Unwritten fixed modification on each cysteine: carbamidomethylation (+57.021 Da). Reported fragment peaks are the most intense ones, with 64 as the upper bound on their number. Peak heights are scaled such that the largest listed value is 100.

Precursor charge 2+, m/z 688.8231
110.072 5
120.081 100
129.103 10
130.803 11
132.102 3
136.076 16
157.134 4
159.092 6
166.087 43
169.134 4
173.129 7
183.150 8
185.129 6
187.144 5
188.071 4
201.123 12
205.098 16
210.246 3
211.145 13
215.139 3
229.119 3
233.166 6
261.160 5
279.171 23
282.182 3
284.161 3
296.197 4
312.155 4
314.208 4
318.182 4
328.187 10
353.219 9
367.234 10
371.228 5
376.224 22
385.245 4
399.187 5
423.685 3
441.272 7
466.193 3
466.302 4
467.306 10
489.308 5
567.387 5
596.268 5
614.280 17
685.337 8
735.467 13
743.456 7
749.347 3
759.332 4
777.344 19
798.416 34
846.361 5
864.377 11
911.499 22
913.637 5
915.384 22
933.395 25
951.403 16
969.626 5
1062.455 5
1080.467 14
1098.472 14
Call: DPVSSQYSSFLF
Conf.: very strong, 99%
PTMs: none | Elemental formula: C64H89N13O21 | Theoretical neutral mass: 1375.6296 Da | Precursor error: +1.5 ppm | Explained intensity: 48% | Bonds covered: 8 of 11 | From protein: Protein AF1q (MLLT11, Q13015) | Residues: 3-14 | Residues whose order the peaks leave open: D1-V3, S5-Q6
Fragment annotation: immonium F 120.081; immonium Y 136.076; y_1 166.087; y_2-18 261.160; y_2 279.171; a_3 284.161; b_3 312.155; b_4 399.187; internal SSQY 466.193; b_6-18 596.268; b_6 614.280; a_7 749.347; b_7-18 759.332; b_7 777.344; b_8-18 846.361; b_8 864.377; b_9-18 933.395; b_9 951.403; b_10-18 1080.467; b_10 1098.472

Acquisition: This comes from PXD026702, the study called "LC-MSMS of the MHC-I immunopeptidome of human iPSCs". This one is from Homo sapiens. Data were acquired on peptides that had not been treated with a protease. Source instrument: Q Exactive HF.